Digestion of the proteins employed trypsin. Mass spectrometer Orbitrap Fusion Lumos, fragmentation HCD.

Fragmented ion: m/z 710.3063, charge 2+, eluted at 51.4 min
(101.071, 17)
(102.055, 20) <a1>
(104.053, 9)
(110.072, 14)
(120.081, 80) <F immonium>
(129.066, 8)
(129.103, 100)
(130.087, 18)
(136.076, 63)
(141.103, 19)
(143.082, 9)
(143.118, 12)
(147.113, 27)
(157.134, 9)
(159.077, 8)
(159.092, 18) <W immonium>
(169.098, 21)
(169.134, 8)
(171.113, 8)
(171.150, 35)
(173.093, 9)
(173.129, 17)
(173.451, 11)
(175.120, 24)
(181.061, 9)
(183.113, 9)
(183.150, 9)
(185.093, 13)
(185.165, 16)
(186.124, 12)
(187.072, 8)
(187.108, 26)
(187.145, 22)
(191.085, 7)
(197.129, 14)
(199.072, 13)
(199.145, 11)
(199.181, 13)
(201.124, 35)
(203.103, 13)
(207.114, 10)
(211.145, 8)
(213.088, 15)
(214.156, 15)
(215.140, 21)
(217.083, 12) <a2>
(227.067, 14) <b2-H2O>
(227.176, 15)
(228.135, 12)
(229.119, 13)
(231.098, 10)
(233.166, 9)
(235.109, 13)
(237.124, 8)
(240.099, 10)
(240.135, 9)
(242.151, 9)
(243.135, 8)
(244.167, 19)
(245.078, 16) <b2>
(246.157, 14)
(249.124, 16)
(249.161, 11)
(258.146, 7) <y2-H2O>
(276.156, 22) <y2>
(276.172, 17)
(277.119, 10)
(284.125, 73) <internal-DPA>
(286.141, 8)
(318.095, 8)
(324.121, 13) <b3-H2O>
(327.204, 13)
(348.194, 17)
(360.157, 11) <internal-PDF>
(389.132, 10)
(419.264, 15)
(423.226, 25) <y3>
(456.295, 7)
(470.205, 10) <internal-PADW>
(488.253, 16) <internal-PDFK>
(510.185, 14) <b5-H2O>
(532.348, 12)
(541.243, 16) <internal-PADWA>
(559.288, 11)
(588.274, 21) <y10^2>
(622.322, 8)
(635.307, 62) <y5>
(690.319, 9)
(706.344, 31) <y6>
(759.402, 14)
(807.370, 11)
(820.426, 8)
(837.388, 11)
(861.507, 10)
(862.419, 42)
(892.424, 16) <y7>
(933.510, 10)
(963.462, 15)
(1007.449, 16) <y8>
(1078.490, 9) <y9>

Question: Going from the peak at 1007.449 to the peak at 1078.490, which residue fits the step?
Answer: The gap comes to 71.041. The residue that fits is alanine (A), residue mass 71.037.

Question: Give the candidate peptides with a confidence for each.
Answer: EDPADWAPDFKE, 99%

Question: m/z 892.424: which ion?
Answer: The ion y7 accounts for m/z 892.424: the last 7 residues (WAPDFKE), charge 1+.

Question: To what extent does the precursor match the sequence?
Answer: The deviation from the calculated m/z of 710.3068 is -0.7 ppm.

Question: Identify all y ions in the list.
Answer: y2, y3, y5, y6, y7, y8, y9 and y10.

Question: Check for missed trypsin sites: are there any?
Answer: It contains 1, located after K11.